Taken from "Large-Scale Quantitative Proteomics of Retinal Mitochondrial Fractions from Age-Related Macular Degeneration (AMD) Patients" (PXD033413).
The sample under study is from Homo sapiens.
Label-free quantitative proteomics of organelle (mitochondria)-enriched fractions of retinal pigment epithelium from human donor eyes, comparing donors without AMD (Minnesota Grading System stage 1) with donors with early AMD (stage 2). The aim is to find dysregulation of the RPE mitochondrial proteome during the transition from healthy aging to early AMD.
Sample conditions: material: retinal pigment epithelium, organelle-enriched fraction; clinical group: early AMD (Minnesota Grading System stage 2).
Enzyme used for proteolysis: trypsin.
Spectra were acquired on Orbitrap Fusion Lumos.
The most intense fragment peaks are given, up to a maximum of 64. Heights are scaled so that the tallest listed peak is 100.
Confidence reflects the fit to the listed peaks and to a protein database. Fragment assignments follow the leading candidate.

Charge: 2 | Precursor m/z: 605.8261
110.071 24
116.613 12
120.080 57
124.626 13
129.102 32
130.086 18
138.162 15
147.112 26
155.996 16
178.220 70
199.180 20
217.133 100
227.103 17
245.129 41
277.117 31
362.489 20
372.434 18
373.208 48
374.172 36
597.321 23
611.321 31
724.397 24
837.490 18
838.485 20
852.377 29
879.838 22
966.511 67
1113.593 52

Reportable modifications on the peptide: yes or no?
No, there is none to report.

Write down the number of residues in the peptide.
10 amino acid residues.

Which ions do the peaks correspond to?
147.112: y1, 373.208: y3, 611.321: y5, 724.397: y6, 837.490: y7, 966.511: y8, 1113.593: y9, 245.129: b2, 374.172: b3, 129.102: y1-H2O, 130.086: y1-NH3, 217.133: a2, 597.321: precursor-NH3++, 227.103: internal-PE, 277.117: internal-FE, 110.071: Imm-H, 120.080: Imm-F

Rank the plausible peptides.
* PFELLHTPEK (prob. 99%)

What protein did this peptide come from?
Epoxide hydrolase 1 (EPHX1, P07099), residues 402 to 411.

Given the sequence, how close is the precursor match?
We calculate m/z 605.8270, so the error is -1.4 ppm.

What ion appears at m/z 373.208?
Assignment for m/z 373.208: y3, i.e. the last 3 residues (PEK), charge 1+.

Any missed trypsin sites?
No missed sites.